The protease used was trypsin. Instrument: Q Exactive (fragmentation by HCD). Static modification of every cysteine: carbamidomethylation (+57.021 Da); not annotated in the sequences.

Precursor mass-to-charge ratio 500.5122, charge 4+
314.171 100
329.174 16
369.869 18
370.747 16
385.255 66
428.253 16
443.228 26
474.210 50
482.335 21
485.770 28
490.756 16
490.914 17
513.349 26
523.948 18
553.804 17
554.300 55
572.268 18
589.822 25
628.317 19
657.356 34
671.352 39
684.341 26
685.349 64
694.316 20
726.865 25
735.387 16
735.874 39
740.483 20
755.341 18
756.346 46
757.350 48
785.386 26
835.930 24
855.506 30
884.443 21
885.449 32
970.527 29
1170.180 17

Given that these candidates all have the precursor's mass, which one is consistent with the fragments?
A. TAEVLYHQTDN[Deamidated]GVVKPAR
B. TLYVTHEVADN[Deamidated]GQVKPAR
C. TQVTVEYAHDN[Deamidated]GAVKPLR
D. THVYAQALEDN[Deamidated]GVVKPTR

TQVTVEYAHDN[Deamidated]GAVKPLR, listed as C.

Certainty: 99%
Peak labels:
y10^3	369.869
y7^2	370.747
y3	385.255
y8^2	428.253
y9^2	485.770
y13^3	490.914
y4	513.349
y14^3	523.948
y10^2	554.300
y11^2	589.822
y12^2	671.352
b13^2	694.316
y13-18^2	726.865
y13^2	735.874
y7	740.483
y15^2	835.930
y8	855.506
y16^2	885.449
y9	970.527